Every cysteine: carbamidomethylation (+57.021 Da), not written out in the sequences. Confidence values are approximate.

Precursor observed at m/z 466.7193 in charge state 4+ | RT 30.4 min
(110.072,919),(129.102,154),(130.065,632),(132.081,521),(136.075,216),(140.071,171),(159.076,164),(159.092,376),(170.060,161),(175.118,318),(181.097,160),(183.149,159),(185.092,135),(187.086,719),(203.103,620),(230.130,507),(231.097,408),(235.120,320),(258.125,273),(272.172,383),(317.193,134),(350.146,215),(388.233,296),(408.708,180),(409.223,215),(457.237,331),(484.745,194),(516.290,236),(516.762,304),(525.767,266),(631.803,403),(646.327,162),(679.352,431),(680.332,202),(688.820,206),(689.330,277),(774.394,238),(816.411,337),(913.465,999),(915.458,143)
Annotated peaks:
175.118  y1
317.193  y3
388.233  y4
516.290  y5
679.352  y6
816.411  y7
408.708  y7²⁺
913.465  y8
457.237  y8²⁺
525.767  y9²⁺
631.803  y11²⁺
688.820  y12²⁺
258.125  b2
230.130  a2
203.103  internal-TE-CO
231.097  internal-TE
235.120  internal-HP
350.146  internal-PDH
110.072  immonium H
136.075  immonium Y
159.092  immonium W
Plausible peptides:
- AWTENPDHPHYQAAAR, 99%
Calculated mass: 1862.8448 Da; Error: +1.7 ppm; Matched intensity: 61%; Bonds covered: 11 of 15; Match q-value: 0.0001; Observed mass: 1862.848 Da; Order taken from the database: A1-W2, T3-E4, P6-D7

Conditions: For digestion, trypsin was used. Precursors were fragmented using HCD; instrument: Q Exactive.